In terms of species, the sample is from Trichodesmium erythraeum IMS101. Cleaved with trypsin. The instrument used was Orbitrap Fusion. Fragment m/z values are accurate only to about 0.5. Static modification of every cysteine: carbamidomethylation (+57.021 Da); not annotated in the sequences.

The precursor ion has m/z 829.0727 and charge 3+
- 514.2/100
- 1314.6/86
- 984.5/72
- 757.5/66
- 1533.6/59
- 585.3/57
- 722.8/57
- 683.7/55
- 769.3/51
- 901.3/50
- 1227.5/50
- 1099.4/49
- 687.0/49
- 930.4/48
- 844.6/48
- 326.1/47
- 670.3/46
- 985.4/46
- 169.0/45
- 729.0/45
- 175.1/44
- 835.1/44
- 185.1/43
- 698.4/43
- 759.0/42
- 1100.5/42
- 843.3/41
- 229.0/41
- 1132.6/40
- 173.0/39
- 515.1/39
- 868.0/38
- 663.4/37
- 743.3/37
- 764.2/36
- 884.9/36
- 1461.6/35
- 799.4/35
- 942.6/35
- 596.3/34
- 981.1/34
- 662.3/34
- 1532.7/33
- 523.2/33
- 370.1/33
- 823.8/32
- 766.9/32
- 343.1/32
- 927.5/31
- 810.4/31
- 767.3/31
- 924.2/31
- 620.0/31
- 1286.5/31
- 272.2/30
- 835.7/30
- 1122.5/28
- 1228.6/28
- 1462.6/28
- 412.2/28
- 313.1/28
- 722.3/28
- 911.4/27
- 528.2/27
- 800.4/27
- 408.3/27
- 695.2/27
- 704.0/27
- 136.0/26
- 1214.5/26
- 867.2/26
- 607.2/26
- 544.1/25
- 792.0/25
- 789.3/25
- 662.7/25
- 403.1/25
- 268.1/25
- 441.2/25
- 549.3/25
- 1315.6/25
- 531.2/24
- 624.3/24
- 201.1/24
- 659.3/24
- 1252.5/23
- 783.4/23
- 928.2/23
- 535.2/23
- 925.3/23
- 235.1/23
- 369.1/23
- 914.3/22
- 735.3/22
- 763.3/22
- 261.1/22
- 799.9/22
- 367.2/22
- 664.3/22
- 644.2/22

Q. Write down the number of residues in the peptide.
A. Peptide length = 23 residues.

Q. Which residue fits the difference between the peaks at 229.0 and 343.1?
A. Between the peaks lies a gap of 114.1, matching asparagine (N), for which the residue mass is 114.0.

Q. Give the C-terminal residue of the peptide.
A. The residue is arginine (R).

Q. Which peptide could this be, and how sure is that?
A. NNNQGIQAIAFSQDGQTLAHAMR (prob. 0.99)

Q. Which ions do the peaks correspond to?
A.
175.1	y1
514.2	y4
585.3	y5
698.4	y6
799.4	y7
927.5	y8
984.5	y9
1099.4	y10
1227.5	y11
1314.6	y12
1461.6	y13
1532.7	y14
766.9	y14++
549.3	y15+++
229.0	b2
343.1	b3
528.2	b5
769.3	b7
722.3	y13-H2O++
624.3	b6-NH3
201.1	a2
515.1	y4 isotope
985.4	y9 isotope
1100.5	y10 isotope
1228.6	y11 isotope
1315.6	y12 isotope
1462.6	y13 isotope

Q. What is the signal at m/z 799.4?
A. The ion y7 accounts for m/z 799.4: the last 7 residues (TLAHAMR), charge 1+.

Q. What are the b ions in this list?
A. b2, b3, b5 and b7.

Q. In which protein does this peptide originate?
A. WD-40 repeat (Tery_3932, Q10XR1), residues 796 to 818.

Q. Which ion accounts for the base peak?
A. Ion y4 is the peak at m/z 514.2: the last 4 residues (HAMR), charge 1+.